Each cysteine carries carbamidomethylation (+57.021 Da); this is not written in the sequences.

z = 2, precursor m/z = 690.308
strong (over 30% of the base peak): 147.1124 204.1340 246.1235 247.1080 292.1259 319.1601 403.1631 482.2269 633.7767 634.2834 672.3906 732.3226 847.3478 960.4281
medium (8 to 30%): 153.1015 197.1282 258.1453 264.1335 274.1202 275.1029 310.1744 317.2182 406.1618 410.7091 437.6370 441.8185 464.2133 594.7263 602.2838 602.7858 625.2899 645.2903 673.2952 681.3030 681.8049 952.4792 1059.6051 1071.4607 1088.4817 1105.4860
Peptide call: QYQLDSYYDGK
Conf.: 0.99
Runners-up: n/a
Formula: C62H86N14O22
Intensity explained: 60%
Precursor neutral mass: 1378.601 Da
Order not fixed by the main ion series: Q1-Y2
Peak annotations: [(147.1124, "y1+"), (204.1340, "y2+"), (264.1335, "a2+"), (274.1202, "b2-H2O+"), (275.1029, "b2-NH3+"), (292.1259, "b2+"), (319.1601, "y3+"), (403.1631, "b3-NH3+"), (464.2133, "y4-H2O+"), (482.2269, "y4+"), (645.2903, "y5+"), (681.3030, "precursor-H2O++"), (681.8049, "precursor-NH3++"), (732.3226, "y6+"), (847.3478, "y7+"), (960.4281, "y8+"), (1071.4607, "y9-NH3+"), (1088.4817, "y9+")]

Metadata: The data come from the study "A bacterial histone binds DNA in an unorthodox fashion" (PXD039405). Sample conditions: organism: Bdellovibrio bacteriovorus; material: cells; extract: whole cell extract; method: Q Exactive, HCD, 120 min gradient. Digestion enzyme: trypsin. The experiment used HCD for fragmentation.